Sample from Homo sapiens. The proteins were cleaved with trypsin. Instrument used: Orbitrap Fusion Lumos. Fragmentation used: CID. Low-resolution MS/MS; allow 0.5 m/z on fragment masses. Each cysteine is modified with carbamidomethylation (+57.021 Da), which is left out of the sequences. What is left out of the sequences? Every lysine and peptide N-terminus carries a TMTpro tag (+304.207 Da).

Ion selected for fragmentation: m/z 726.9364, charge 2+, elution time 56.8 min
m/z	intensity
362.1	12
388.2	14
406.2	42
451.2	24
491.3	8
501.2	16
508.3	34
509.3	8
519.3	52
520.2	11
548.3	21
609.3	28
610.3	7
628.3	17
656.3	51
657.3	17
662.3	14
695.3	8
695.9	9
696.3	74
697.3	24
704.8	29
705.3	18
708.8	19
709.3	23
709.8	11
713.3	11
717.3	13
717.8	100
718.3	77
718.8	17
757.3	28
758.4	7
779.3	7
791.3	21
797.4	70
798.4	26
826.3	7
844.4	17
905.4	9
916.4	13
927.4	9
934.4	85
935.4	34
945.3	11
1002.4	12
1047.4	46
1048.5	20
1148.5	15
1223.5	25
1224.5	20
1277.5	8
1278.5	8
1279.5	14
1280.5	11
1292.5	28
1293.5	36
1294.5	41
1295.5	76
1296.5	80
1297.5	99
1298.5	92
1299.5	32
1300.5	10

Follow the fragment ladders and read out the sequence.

In neutral form, the 2+ precursor at m/z 726.9364 has a mass of 1451.858 Da.

y ladder from the C-terminus, baseline water + proton = 19.018:
y1 451.2: +432.2 = K(+304.21)
y2 508.3: +57.1 = G
y3 609.3: +101.0 = T
y4 696.3: +87.0 = S
y5 797.4: +101.1 = T
y6 934.4: +137.0 = H
y7 1047.4: +113.0 = L/I
Last y -> MH+ (whole peptide): 405.5 = T with the terminal +304.21

The b series is read from the N-terminus and starts from a proton (1.007):
b1 406.2: +405.2 = T with the terminal +304.21
b2 519.3: +113.1 = L/I
b3 656.3: +137.0 = H
b4 757.3: +101.0 = T
b5 844.4: +87.1 = S
b6 945.3: +100.9 = T
b7 1002.4: +57.1 = G
Remainder from the last b ion to MH+ minus water: 432.5 = K(+304.21)

Answer: the peptide is TIHTSTGK, with calculated mass 1451.859 Da. The steps do not tell L from I, so the letters chosen there are not shown by the ladders.

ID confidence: very strong
Peak annotations: 406.2 [b1], 451.2 [y1], 491.3 [a2], 501.2 [b2-H2O], 508.3 [y2], 509.3 [y2+i], 519.3 [b2], 520.2 [b2+i], 609.3 [y3], 610.3 [y3+i], 628.3 [a3], 656.3 [b3], 657.3 [b3+i], 696.3 [y4], 697.3 [y4+i], 717.8 [p-H2O^2], 757.3 [b4], 758.4 [b4+i], 779.3 [y5-H2O], 797.4 [y5], 798.4 [y5+i], 826.3 [b5-H2O], 844.4 [b5], 916.4 [y6-H2O], 927.4 [b6-H2O], 934.4 [y6], 935.4 [y6+i], 945.3 [b6], 1002.4 [b7], 1047.4 [y7], 1048.5 [y7+i]